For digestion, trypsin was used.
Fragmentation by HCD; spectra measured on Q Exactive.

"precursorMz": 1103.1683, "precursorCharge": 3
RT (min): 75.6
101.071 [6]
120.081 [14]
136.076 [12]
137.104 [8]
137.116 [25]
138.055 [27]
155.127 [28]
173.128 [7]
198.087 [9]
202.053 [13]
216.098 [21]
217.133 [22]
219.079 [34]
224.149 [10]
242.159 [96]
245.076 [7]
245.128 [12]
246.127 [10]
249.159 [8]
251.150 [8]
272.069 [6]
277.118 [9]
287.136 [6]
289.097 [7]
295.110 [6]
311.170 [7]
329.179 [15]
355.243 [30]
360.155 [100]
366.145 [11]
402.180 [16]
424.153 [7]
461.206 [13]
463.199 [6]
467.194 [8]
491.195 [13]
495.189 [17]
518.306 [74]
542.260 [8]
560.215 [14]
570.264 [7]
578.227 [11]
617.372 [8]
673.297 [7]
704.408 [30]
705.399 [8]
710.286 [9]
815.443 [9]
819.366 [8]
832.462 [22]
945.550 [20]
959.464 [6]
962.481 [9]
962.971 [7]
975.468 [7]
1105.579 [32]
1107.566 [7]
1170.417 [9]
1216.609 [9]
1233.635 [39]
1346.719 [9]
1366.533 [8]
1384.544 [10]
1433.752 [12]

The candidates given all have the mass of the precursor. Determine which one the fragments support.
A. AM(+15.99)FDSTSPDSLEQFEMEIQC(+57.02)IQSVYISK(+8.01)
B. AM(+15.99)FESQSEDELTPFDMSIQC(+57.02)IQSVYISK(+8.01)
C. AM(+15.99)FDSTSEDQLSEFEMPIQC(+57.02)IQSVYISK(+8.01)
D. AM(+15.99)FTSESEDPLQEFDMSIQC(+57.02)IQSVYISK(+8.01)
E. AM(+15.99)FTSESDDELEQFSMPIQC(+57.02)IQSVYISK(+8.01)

The answer is B.

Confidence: 99%
Marked peaks: y1 = 155.127, y2 = 242.159, y3 = 355.243, y4 = 518.306, y5 = 617.372, y6 = 704.408, y7 = 832.462, y8 = 945.550, y9 = 1105.579, y10 = 1233.635, y11 = 1346.719, y12 = 1433.752, y16^2 = 962.481, b2 = 219.079, b3 = 366.145, b4 = 495.189, b6 = 710.286, b10 = 1170.417, b12 = 1384.544, y1-H2O = 137.116, y2-H2O = 224.149, y7-NH3 = 815.443, y10-NH3 = 1216.609, b12-H2O = 1366.533, a4 = 467.194, int SQ-H2O = 198.087, int SQ = 216.098, int PF-CO = 217.133, int ED = 245.076, int PF = 245.128, int FE = 277.118, int QC(+57.02) = 289.097, int M(+15.99)F = 295.110, int SIQ-H2O = 311.170, int SIQ = 329.179, int PFD = 360.155, int IQC(+57.02) = 402.180, int M(+15.99)FE = 424.153, int TPFD = 461.206, int PFDM = 491.195, int PFDMS = 578.227, imm. Q = 101.071, imm. F = 120.081, imm. Y = 136.076